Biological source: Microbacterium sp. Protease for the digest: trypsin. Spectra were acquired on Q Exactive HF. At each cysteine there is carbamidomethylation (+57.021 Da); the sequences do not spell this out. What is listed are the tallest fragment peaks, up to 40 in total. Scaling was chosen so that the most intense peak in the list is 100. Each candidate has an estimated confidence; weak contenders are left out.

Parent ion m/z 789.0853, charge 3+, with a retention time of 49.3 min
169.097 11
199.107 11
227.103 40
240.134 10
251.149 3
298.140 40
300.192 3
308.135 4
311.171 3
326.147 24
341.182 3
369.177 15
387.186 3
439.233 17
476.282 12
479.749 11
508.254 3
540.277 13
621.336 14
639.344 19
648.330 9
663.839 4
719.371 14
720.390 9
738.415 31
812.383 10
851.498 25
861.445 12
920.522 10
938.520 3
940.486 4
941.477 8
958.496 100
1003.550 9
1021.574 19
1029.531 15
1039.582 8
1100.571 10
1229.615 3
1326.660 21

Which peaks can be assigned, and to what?
y4 at 476.282, y6 +GD at 648.330, y7 +A at 719.371, y9 +AA at 861.445, y10 +P at 958.496, y10^2 at 479.749, y11 +A at 1029.531, y12 +A at 1100.571, y13 +E at 1229.615, y14 +P at 1326.660, y14^2 at 663.839, b3 +TSH at 326.147, b4 +I at 439.233, b5 +T at 540.277, b6 +V at 639.344, b7 +V at 738.415, b8 +L at 851.498, b9 +S at 938.520, b10 +T at 1039.582, y8-NH3^2 at 387.186, y10-H2O at 940.486, y10-NH3 at 941.477, b3-H2O at 308.135, b6-H2O at 621.336, b6-H2O^2 at 311.171, b9-H2O at 920.522, b10-H2O at 1021.574, int. AP at 169.097, int. TP at 199.107, int. PE at 227.103, int. AAP at 240.134, int. HI at 251.149, int. PEA at 298.140, int. TVV at 300.192, int. PEAA at 369.177

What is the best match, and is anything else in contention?
TSHITVVLSTPEAAPAAAGDSNKK - almost certain, 99%

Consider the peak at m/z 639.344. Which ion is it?
m/z 639.344 corresponds to b6, i.e. the first 6 residues (TSHITV), charge 1+.

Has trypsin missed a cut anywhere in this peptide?
1, namely after K23.

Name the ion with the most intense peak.
The peak at m/z 958.496 belongs to y10, i.e. the last 10 residues (PAAAGDSNKK), charge 1+.

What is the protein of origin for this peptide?
50S ribosomal protein L22 (rplV, A0ACD4B4S6, Microbacterium maritypicum), residues 106 to 129.